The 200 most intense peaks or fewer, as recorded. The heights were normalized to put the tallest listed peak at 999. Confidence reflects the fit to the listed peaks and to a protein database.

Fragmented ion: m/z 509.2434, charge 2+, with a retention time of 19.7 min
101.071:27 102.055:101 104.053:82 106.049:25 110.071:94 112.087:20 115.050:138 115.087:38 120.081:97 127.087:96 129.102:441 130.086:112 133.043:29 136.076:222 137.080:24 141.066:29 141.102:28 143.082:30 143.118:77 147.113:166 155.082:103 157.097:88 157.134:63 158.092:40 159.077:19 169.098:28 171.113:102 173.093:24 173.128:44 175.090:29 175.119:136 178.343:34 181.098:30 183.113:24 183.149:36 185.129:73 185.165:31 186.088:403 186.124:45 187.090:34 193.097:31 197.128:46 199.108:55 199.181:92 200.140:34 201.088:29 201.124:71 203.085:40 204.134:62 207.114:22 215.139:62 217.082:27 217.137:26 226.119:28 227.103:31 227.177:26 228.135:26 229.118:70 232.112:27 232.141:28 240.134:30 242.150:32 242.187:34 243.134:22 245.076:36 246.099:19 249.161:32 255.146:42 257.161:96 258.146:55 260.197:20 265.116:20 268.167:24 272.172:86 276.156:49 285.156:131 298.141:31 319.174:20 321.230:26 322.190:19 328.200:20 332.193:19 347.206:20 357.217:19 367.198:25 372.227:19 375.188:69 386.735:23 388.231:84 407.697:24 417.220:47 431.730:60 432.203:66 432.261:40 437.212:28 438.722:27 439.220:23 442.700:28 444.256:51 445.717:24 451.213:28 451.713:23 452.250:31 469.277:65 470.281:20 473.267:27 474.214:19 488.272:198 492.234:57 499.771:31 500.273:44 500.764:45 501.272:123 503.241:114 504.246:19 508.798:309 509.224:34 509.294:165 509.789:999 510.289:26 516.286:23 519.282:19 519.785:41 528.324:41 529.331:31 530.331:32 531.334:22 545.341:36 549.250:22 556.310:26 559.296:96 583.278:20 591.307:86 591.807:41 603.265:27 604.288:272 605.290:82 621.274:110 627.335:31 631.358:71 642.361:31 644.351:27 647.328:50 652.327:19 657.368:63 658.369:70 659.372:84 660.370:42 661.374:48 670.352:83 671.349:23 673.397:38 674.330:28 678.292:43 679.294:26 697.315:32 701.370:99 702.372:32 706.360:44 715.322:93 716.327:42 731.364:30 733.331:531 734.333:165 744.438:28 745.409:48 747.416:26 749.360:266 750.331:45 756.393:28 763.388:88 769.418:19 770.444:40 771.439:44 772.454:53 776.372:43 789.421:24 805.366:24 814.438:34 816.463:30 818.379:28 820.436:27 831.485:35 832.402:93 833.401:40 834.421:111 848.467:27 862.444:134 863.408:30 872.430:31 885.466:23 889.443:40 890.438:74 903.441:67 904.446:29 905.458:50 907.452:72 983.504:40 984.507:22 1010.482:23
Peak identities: 733.331 y6 | 186.088 b2 | 604.288 y5 | 734.333 y6 13C | 115.050 b1 | 175.119 y1 | 285.156 b3 | 503.241 y4 | 102.055 imm(E) | 257.161 a3 | 715.322 y6-H2O | 832.402 y7 | 272.172 y2 | 605.290 y5 13C | 903.441 y8 | 432.203 y3 | 255.146 y2-NH3 | 716.327 y6-H2O 13C | 158.092 a2 | 833.401 y7 13C | 187.090 b2 13C | 133.043 imm(C(cam)) | 904.446 y8 13C | 407.697 y7-H2O++ | 112.087 imm(R-NH3) | 504.246 y4 13C
Proposed peptide: (+43.01)-AAVETAC(+57.02)PR
Certainty: 85%
PTMs: carbamylation on the N-terminus and carbamidomethylation on C7; Precursor error: +1.3 ppm; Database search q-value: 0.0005; Neutral mass: 1016.472 Da

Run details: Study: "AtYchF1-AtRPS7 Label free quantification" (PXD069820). The sample originates from Arabidopsis thaliana. The sample: material: whole seedlings; time: 11 days old. The proteins were cleaved with trypsin. Mass spectrometer: Orbitrap Fusion Lumos. Fragmentation method: HCD.